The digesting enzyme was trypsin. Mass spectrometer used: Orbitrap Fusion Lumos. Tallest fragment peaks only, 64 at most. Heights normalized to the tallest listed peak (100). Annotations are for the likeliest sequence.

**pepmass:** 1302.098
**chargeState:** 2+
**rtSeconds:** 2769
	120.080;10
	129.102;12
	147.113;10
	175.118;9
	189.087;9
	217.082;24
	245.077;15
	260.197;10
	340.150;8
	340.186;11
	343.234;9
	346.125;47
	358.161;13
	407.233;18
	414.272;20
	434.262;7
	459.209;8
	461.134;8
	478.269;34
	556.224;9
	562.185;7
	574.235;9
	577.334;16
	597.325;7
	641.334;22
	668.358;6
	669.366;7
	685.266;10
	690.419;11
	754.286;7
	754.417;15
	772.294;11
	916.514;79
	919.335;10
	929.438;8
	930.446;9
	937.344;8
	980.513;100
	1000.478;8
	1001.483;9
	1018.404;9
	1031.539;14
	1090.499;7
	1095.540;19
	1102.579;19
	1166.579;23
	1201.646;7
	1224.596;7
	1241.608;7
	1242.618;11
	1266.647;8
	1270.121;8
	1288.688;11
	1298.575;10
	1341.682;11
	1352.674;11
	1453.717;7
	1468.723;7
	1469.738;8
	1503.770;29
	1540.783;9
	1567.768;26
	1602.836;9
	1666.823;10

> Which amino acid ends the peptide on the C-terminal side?
Lysine, i.e. K.

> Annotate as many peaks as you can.
- 147.113: y1
- 260.197: y2
- 407.233: y3
- 478.269: y4
- 641.334: y5
- 754.417: y6
- 980.513: y8
- 1095.540: y9
- 1166.579: y10
- 1352.674: y12
- 1453.717: y13
- 1567.768: y15
- 1666.823: y16
- 217.082: b2
- 346.125: b3
- 459.209: b4
- 574.235: b5
- 937.344: b8
- 129.102: y1-18
- 343.234: y3-64
- 414.272: y4-64
- 577.334: y5-64
- 690.419: y6-64
- 916.514: y8-64
- 1031.539: y9-64
- 1102.579: y10-64
- 1201.646: y11-64
- 1503.770: y15-64
- 1602.836: y16-64
- 556.224: b5-18
- 685.266: b6-18
- 772.294: b7-18
- 919.335: b8-18
- 1018.404: b9-18
- 189.087: a2
- 245.077: DE internal
- 340.150: DEI-18 internal
- 340.186: PEL internal
- 358.161: DEI internal

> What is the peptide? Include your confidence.
TDEIDESM[+15.9949]VGGTSVADPELYAM[+15.9949]LK - fairly high

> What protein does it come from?
DNA helicase RecQ (recQ, A0A0S3ULC6), residues 518 to 541 (not unique: other genes encoding it, 1).